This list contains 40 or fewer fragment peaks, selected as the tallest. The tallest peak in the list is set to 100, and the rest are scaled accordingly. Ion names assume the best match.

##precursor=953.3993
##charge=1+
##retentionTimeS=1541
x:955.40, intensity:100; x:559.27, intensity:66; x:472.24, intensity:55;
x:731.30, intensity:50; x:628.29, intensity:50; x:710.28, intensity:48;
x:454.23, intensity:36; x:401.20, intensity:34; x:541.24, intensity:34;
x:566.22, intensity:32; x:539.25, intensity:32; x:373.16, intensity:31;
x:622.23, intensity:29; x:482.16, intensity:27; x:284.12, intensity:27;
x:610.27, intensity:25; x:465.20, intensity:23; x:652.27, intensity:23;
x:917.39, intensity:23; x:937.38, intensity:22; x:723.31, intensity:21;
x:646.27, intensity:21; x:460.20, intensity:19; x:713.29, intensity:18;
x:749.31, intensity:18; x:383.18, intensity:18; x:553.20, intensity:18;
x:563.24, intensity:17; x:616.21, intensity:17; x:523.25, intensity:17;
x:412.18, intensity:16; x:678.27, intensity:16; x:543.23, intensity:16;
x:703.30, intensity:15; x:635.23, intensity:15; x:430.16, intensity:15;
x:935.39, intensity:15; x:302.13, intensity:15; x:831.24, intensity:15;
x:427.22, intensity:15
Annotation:
482.16 y4
553.20 y5 +A
652.27 y6 +V
723.31 y7 +A
302.13 b3 +ETA
401.20 b4 +V
472.24 b5 +A
559.27 b6 +S
749.31 b8 +SC
383.18 b4-H2O
454.23 b5-H2O
541.24 b6-H2O
628.29 b7-H2O
731.30 b8-H2O
935.39 parent-H2O
Sequence: ETAVASSCW
Estimated confidence: confident, 99%
Not ruled out: none
Chemical formula: C40H60N10O15S
Mass error: -4.2 ppm
Cleavages seen: 6 of 8
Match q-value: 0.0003
Observed mass: 952.392 Da
Order not fixed by the main ion series: E1-T2, S7-C8

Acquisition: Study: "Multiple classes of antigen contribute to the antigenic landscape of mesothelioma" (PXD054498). The sample material stems from Homo sapiens. Recorded for this sample: material: pleural effusion cells; clinical group: epithelioid malignant pleural mesothelioma; extract: HLA class I peptides (W6/32 immunoprecipitation). Protease: none. Data acquired on Bruker Daltonics timsTOF series.